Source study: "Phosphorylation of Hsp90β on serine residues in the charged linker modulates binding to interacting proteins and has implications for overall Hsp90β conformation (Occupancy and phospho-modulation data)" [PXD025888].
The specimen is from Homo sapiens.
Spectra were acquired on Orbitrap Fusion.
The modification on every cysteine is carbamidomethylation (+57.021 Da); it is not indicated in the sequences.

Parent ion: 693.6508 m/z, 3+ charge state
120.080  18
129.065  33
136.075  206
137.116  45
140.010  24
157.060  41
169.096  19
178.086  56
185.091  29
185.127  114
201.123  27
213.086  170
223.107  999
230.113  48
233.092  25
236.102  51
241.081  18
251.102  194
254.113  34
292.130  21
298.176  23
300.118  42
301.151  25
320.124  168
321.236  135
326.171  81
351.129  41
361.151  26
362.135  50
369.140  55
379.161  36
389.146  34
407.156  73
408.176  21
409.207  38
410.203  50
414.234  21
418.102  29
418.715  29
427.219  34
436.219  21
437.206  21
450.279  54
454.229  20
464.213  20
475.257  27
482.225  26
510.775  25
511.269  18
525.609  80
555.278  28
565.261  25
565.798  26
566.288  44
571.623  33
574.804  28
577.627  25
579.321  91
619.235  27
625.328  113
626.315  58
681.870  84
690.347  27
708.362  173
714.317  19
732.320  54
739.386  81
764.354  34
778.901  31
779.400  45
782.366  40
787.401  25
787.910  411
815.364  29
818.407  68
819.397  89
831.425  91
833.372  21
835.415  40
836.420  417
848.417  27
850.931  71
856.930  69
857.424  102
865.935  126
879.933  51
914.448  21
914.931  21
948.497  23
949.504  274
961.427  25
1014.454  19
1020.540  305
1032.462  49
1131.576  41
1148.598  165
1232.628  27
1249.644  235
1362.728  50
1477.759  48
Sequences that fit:
  SYS[Phospho]SPDITQAIQEEEK[Label:13C(6)15N(2)]R[Label:13C(6)15N(4)] [secure]
Theoretical neutral mass: 2077.9324 Da
Precursor error: -0.9 ppm
Matched intensity: 79%
Bonds covered: 15 of 16
Protein: Ubiquitin carboxyl-terminal hydrolase 8 (USP8, P40818)
Location: 716-732
Species: Homo sapiens
Precursor neutral mass: 2077.931 Da
Residues the ladder does not order: S1-Y2
Identified fragments: y1 = 185.127, y2 = 321.236, y3 = 450.279, y4 = 579.321, y5 = 708.362, y6 = 836.420, y6^2 = 418.715, y7 = 949.504, y7^2 = 475.257, y8 = 1020.540, y8^2 = 510.775, y9 = 1148.598, y9^2 = 574.804, y10 = 1249.644, y10^2 = 625.328, y11 = 1362.728, y11^2 = 681.870, y12 = 1477.759, y12^2 = 739.386, y13^2 = 787.910, y14^2 = 831.425, y15^2 = 914.931, b2 = 251.102, b3 = 418.102, y5-H2O = 690.347, y6-H2O = 818.407, y6-NH3 = 819.397, y6-NH3^2 = 410.203, y9-NH3 = 1131.576, y9-H2O^2 = 565.798, y9-NH3^2 = 566.288, y10-NH3 = 1232.628, y13-H2O^2 = 778.901, y13-NH3^2 = 779.400, y15-H3PO4^2 = 865.935, b2-H2O = 233.092, b3-H3PO4 = 320.124, b4-H3PO4 = 407.156, b6-H3PO4 = 619.235, b7-H3PO4 = 732.320, b8-H3PO4 = 833.372, b9-H3PO4 = 961.427, b10-H3PO4 = 1032.462, a2 = 223.107, internal SP = 185.091, internal PD = 213.086, internal TQ = 230.113, internal SPD = 300.118, internal TQA = 301.151, internal PDI = 326.171, internal ITQA = 414.234, internal PDIT = 427.219, internal PDITQ = 555.278, internal PDITQA = 626.315, Y immonium = 136.075, y8^2 isotope = 511.269